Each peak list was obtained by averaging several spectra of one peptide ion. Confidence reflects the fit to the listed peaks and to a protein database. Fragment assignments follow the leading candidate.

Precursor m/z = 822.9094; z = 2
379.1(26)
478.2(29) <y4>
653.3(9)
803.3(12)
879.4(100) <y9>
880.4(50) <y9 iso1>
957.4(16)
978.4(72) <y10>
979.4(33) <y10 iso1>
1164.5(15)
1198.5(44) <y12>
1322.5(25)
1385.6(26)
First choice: IFGEGYVSTGGVETTK
Match confidence: fairly confident, 90%
Modifications: none; Theoretical neutral mass: 1643.8043 Da; Share of listed intensity explained: 72%

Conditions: Species sampled: Zea mays. Note that fragmentation was by HCD. Low-resolution MS/MS; allow 0.5 m/z on fragment masses.